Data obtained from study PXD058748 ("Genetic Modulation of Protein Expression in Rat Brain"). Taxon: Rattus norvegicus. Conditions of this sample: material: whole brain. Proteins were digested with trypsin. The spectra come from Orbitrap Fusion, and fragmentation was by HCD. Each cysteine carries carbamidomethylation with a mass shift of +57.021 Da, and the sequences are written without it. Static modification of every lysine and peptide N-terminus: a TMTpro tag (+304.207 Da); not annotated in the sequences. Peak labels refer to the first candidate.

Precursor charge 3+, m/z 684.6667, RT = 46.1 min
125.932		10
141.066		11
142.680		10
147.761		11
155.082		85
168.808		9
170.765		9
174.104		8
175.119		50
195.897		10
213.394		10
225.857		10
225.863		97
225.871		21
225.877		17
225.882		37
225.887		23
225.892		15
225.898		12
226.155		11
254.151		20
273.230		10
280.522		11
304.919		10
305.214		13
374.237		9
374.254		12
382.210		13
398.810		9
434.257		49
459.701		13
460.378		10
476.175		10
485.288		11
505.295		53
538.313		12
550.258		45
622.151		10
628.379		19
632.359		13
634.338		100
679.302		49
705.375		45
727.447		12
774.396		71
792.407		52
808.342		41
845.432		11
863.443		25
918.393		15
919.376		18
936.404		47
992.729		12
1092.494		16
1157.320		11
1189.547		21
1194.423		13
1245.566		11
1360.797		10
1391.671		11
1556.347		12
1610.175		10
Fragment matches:
175.119,y1 +R
550.258,y5
679.302,y6 +E
808.342,y7 +E
936.404,y8 +Q
1092.494,y10 +GV
1189.547,y11 +P
434.257,b1 +E
505.295,b2 +A
634.338,b3 +E
705.375,b4 +A
792.407,b5 +S
863.443,b6 +A
918.393,y8-H2O
919.376,y8-NH3
459.701,y8-H2O²⁺
774.396,b5-H2O
845.432,b6-H2O
155.082,internal PG
254.151,internal PGV
382.210,internal PGVQ
305.214,whole tag
Rank 1: EAEASAPGVQEESSSNR, secure, 99%
Chemical formula: C76[13C]7H135N23[15N]2O35
Bond coverage: 12 of 16
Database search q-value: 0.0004
Neutral mass: 2050.978 Da